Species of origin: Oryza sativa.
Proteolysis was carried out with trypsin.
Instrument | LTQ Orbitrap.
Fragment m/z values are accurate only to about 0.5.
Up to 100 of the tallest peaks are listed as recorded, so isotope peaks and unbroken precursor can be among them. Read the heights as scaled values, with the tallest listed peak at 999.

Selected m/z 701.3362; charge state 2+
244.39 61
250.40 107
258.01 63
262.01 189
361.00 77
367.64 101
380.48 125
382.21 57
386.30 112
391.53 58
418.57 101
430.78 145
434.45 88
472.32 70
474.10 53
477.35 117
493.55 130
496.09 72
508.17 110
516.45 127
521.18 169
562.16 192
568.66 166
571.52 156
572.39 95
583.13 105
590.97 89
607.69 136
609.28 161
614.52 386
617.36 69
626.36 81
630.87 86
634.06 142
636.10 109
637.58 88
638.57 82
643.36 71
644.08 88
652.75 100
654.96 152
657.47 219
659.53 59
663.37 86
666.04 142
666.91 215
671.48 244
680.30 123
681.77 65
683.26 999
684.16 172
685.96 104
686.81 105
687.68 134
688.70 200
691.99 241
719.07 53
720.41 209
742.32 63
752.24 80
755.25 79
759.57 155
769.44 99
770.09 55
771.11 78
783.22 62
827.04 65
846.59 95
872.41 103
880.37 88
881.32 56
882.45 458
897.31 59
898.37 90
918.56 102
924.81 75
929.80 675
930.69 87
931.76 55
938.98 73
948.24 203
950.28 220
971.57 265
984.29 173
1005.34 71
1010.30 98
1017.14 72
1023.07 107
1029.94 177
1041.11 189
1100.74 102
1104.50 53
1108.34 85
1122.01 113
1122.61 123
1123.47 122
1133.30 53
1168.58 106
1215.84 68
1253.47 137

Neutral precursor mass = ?
The value is 1400.658 Da, the product of (m/z − 1.00728) and 2.

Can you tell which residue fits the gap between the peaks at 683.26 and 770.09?
A gap of 86.83 fits serine (S), residue mass 87.03.

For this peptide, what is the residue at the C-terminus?
That is arginine (R).

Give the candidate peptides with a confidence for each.
1) ADADFYSTLGVSR [very strong, 99%]

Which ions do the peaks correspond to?
258.01 is b3, 262.01 is y2, 361.00 is y3, 683.26 is b6, 684.16 is b6 13C, 742.32 is a7, 752.24 is b7-H2O, 770.09 is b7, 882.45 is y8, 984.29 is b9

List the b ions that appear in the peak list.
b3, b6, b7 and b9.

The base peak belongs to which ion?
Peak at m/z 683.26, assigned b6: the first 6 residues (ADADFY), charge 1+.

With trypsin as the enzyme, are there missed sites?
Missed sites: 0.